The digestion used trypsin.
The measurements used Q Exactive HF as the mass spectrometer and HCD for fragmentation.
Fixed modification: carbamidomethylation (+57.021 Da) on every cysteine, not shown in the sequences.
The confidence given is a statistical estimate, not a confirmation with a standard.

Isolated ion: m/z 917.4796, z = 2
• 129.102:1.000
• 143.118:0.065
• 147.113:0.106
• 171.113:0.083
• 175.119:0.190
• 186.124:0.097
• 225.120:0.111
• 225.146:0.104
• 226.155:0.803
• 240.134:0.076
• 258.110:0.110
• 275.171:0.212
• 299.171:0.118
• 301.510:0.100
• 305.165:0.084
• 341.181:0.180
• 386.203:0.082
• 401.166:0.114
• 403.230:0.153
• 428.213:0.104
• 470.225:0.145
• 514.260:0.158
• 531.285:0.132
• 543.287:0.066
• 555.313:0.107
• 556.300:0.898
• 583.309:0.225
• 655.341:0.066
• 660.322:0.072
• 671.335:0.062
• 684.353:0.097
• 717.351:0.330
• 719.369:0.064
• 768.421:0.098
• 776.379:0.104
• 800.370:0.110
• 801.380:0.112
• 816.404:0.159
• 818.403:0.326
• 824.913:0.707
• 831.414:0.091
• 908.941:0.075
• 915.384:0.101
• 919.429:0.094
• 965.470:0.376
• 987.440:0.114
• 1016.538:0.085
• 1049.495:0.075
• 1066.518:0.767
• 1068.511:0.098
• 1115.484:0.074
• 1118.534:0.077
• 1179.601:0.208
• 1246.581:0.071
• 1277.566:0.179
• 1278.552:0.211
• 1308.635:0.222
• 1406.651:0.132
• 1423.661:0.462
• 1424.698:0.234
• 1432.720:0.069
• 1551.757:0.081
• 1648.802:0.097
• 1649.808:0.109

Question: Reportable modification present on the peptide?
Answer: No reportable modification.

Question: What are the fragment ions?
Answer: y1-H2O (129.10), y1 (147.11), b2 (186.12), internal-KP (226.16), internal-EQ (258.11), y3 (275.17), internal-PKD (341.18), y4-NH3 (386.20), y4 (403.23), internal-PKDE (470.23), y5-NH3 (514.26), y5 (531.29), internal-PKDEI (583.31), b6 (655.34), y6 (660.32), internal-PKDEIT (684.35), y7 (717.35), b7 (768.42), y14^2 (776.38), y8-NH3 (801.38), y15-NH3^2 (816.40), y8 (818.40), y15^2 (824.91), prec-NH3^2 (908.94), y9 (965.47), b9 (1016.54), y10-NH3 (1049.50), y10 (1066.52), y11 (1179.60), y12 (1308.64), y13-NH3 (1406.65), y13 (1423.66), y14 (1551.76), y15 (1648.80), y15 iso1 (1649.81)

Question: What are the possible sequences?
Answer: GKPKDEITFTGEQQGAK
Est. probability: 0.90

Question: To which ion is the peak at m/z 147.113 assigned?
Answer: Peak m/z 147.113 -> y1: the last residue (K), charge 1+.

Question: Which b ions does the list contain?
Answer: b2, b6, b7 and b9.

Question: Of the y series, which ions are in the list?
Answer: y1, y3, y4, y5, y6, y7, y8, y9, y10, y11, y12, y13, y14 and y15.

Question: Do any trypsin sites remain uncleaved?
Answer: Yes, 1: after K4.